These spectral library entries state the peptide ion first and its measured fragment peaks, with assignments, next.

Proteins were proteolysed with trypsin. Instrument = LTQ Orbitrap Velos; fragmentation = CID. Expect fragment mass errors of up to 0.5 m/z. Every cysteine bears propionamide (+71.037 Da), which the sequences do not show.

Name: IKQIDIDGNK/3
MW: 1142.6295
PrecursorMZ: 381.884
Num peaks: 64
185.13 7
201.09 6
228.23 13
229.13 7
242.17 8 b2+
251.09 6
261.15 6 y2+
267.07 5
268.12 14
273.66 22 y5++
285.67 8
299.74 54 b5++
301.12 10 y3-NH3+
312.20 6
318.10 25 y3+
322.15 8
325.23 6
331.26 8 y6++
333.55 5
336.26 7
337.25 8
338.29 11
342.33 38 a3+
348.00 20
350.23 6
354.49 5
356.21 14 b6++
356.98 7
363.18 37
364.20 38
365.15 7
366.84 6
369.37 8
370.22 34 b3+
372.33 57
373.29 34
375.29 23
404.89 9 b7-H2O++
413.89 22 b7++
433.22 82 y4+
434.23 13 y4+ 13C
442.50 9 b8++
451.49 12
452.30 6
465.53 10
466.54 7
472.95 12
483.40 8 b4+
485.34 8
501.16 19
506.94 16
513.42 8
515.97 100 y9++
519.30 6
521.57 18
522.37 18
535.42 6
546.37 44 y5+
547.34 9 y5+ 13C
551.31 13
559.47 6
598.38 45 b5+
599.35 11 b5+ 13C
661.29 6 y6+
Posterior probability: 99%

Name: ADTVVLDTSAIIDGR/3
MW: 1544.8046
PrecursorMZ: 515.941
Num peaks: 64
341.36 16
347.12 34 y3+
369.24 18 b4-H2O+
374.25 28
378.14 16
387.25 30 b4+
399.67 16
400.42 15
403.28 22
433.50 13
442.57 25
443.84 13
449.49 13
454.23 40
456.29 16
460.29 97 y4+
469.30 22
472.35 17
474.27 36 y9++
478.22 41
486.32 16 b5+
487.31 30 b10++
488.29 21
497.37 62
498.37 90
499.46 36
501.54 14
503.86 30
504.55 17
506.59 24
507.43 31
530.67 14
534.81 37 b11-H2O++
543.97 25 b11++
563.28 14
571.38 13 a6+ or y11-H2O++
573.38 48 y5+
580.39 36 y11++
581.57 56
582.53 30
591.34 21
599.45 31 b6+
600.40 29
601.50 13
613.93 56
630.01 13 y12++
631.46 100
632.50 17
644.38 17 y6+
654.45 19
655.48 14
656.44 15
657.39 40
660.47 15
663.32 53
664.05 15
680.67 50 y13++
681.50 49
699.22 44
700.32 23
731.40 15 y7+
755.39 27
773.48 18
955.48 33
Posterior probability: 99%